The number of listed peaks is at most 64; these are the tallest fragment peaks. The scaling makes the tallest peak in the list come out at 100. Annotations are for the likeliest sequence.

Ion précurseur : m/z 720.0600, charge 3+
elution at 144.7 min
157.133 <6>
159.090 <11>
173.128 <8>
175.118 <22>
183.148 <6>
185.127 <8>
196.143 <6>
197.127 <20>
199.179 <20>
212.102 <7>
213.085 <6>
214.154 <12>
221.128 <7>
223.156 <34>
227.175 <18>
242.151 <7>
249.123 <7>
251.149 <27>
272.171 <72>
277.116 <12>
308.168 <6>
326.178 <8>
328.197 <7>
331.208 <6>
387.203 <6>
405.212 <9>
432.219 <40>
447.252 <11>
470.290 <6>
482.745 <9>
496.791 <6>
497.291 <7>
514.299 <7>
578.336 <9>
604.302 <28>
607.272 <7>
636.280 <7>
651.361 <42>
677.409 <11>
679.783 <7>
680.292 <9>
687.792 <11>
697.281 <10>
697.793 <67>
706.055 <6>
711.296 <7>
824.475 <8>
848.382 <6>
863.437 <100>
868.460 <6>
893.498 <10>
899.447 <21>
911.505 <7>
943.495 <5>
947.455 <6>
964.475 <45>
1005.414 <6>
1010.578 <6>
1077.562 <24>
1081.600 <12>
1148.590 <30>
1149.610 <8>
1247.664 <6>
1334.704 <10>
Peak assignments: 157.13 [internal AI-CO]; 175.12 [y1]; 185.13 [internal AI]; 213.09 [internal PD]; 223.16 [internal HL-CO]; 251.15 [internal HL]; 272.17 [y2]; 326.18 [y5²⁺]; 405.21 [internal FSVA]; 432.22 [y7²⁺]; 447.25 [b8-H2O²⁺]; 482.75 [y8²⁺]; 496.79 [b9-H2O²⁺]; 497.29 [b9-H2O²⁺ iso1]; 514.30 [y4]; 578.34 [b5]; 651.36 [y5]; 677.41 [b6]; 824.48 [b7]; 863.44 [y7]; 893.50 [b8-H2O]; 911.51 [b8]; 947.46 [y8-NH3]; 964.48 [y8]; 1010.58 [b9]; 1077.56 [y9]; 1081.60 [b10]; 1148.59 [y10]; 1247.66 [y11]; 1334.70 [y12]
Likeliest peptide: [Carbamyl]-HLGVKVFSVAITPDHLEPR - 60%; or HLGVK[Carbamyl]VFSVAITPDHLEPR - 30%
The peaks do not settle the modification site.

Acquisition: The biological material was derived from Homo sapiens. Sample conditions: material: saphenous vein tissue; clinical group: normal saphenous vein; extract: 4 M guanidine hydrochloride extract. Digested with trypsin. Fragmentation = HCD.